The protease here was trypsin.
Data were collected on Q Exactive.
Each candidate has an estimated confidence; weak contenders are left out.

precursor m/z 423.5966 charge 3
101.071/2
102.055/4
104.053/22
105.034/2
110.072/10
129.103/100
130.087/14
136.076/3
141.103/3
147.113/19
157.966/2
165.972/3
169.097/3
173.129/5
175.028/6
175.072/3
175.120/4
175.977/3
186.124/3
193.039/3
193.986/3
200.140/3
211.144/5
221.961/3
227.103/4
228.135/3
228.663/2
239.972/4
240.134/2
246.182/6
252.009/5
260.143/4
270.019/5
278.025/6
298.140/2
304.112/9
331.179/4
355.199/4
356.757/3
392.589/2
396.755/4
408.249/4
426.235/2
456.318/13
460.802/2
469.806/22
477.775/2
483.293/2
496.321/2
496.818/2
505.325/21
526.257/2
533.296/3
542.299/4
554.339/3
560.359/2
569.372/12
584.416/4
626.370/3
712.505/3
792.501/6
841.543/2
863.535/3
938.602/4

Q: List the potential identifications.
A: MKAPEKKPLVK (near certain, 99%)

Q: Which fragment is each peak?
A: 129.103 = y_1-H2O, 469.806 = y_8(2+), 104.053 = imm(M), 505.325 = y_9(2+), 147.113 = y_1, 130.087 = y_1-NH3, 456.318 = y_4, 569.372 = y_10(2+), 246.182 = y_2, 260.143 = b_2, 938.602 = y_8, 584.416 = y_5, 355.199 = internal PEK, 102.055 = imm(E), 331.179 = b_3, 356.757 = y_6(2+), 712.505 = y_6, 460.802 = y_8-H2O(2+), 426.235 = internal KAPE, 483.293 = internal PEKK, 298.140 = internal APE, 496.818 = y_9-NH3(2+), 841.543 = y_7, 228.663 = y_4(2+), 496.321 = y_9-H2O(2+), 560.359 = y_10-H2O(2+)

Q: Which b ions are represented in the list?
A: b2 and b3.

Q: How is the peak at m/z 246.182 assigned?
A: m/z 246.182: y_2, the last 2 residues (VK), charge 1+.

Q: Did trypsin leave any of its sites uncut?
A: The enzyme failed to cut after K2 and K6, giving a count of 2.

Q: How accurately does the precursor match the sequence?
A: Compared with the calculated m/z (423.5968), the error amounts to -0.5 ppm.